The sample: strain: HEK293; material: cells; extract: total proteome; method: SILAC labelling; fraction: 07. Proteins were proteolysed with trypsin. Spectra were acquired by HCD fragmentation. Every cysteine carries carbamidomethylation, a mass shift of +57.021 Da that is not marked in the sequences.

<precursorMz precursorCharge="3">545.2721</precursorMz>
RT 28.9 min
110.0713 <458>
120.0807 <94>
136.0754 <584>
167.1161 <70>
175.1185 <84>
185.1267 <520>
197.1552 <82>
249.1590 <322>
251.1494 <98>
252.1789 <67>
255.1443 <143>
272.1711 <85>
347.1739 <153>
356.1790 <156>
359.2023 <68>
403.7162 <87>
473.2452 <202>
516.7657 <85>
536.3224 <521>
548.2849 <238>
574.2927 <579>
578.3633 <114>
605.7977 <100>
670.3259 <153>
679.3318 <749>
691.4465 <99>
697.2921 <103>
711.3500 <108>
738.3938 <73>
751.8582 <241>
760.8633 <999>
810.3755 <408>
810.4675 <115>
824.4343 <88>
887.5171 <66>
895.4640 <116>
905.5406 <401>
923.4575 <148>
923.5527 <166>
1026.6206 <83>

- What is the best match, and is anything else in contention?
  IYFDRDLHTNSPR
Match probability: 99%

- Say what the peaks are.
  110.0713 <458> [imm(H)]
120.0807 <94> [imm(F)]
136.0754 <584> [imm(Y)]
167.1161 <70> [unknown]
175.1185 <84> [y1]
185.1267 <520> [unknown]
197.1552 <82> [unknown]
249.1590 <322> [a2]
251.1494 <98> [int. LH]
252.1789 <67> [unknown]
255.1443 <143> [y2-NH3]
272.1711 <85> [y2]
347.1739 <153> [y6-H2O^2]
356.1790 <156> [y6^2]
359.2023 <68> [y3]
403.7162 <87> [y7-H2O^2]
473.2452 <202> [y4]
516.7657 <85> [unknown]
536.3224 <521> [unknown]
548.2849 <238> [y9^2]
574.2927 <579> [y5]
578.3633 <114> [unknown]
605.7977 <100> [y10^2]
670.3259 <153> [y11-H2O^2]
679.3318 <749> [y11^2]
691.4465 <99> [unknown]
697.2921 <103> [unknown]
711.3500 <108> [y6]
738.3938 <73> [unknown]
751.8582 <241> [y12-H2O^2]
760.8633 <999> [y12^2]
810.3755 <408> [b6]
810.4675 <115> [unknown]
824.4343 <88> [y7]
887.5171 <66> [unknown]
895.4640 <116> [a7]
905.5406 <401> [unknown]
923.4575 <148> [b7]
923.5527 <166> [unknown]
1026.6206 <83> [unknown]

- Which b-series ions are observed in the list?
  b6 and b7.

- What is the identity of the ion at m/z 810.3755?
  m/z 810.3755 is b6: the first 6 residues (IYFDRD), charge 1+.

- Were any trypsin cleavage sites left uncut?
  The sequence shows 1: after R5.